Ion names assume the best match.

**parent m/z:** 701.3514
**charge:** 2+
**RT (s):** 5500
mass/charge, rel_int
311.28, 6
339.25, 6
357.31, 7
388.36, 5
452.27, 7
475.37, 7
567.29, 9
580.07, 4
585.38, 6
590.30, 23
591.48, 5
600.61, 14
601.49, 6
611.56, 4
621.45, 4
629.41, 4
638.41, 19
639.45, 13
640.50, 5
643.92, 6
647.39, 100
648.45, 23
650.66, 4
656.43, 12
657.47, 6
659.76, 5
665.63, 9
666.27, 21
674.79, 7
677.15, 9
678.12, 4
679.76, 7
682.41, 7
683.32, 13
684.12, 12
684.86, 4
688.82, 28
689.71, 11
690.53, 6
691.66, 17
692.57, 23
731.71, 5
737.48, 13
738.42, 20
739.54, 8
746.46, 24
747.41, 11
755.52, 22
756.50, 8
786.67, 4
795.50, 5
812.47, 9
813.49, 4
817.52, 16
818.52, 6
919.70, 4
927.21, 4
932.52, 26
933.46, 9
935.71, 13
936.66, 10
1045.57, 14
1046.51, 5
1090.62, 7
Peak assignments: y3 +NVR (388.36), y4 +S (475.37), y5 +N(+0.98) (590.30), y6 +G (647.39), y7 +V (746.46), y8 +A (817.52), y9 +D (932.52), y10 +L (1045.57), y11++ +I (580.07), b3 +ENI (357.31), b5 +LD (585.38), b6 +A (656.43), b7 +V (755.52), b8 +G (812.47), y6-H2O (629.41), b3-H2O (339.25), b4-H2O (452.27), b5-H2O (567.29), b6-H2O (638.41), b7-H2O (737.48), b7-NH3 (738.42), b8-NH3 (795.50), precursor-H2O++ (692.57), y5 isotope (591.48), y6 isotope (648.45), b6 isotope (657.47), b7-NH3 isotope (739.54), y7 isotope (747.41), b7 isotope (756.50), b8 isotope (813.49), y8 isotope (818.52), y9 isotope (933.46), y10 isotope (1046.51)
Shortlist: {"ENILDAVGN(+0.98)SNVR": "fairly high"}
Modifications: deamidation on N9; Chemical formula: C57H96N18O23; Monoisotopic mass: 1400.6896 Da; Matched intensity: 63%; Backbone bonds with an ion: 9 of 12; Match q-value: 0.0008; Stretches of unproven order: E1-N2, N11-R13

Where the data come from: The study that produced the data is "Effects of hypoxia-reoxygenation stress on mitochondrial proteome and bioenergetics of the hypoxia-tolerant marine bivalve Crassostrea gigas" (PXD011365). Sample organism: Magallana gigas. The sample: material: gill mitochondria; extract: phosphoprotein-enriched mitochondrial proteins. Proteins were cut into peptides with trypsin. Ion dissociation was performed by CID. Fragment masses are of low resolution, good to about 0.5 m/z.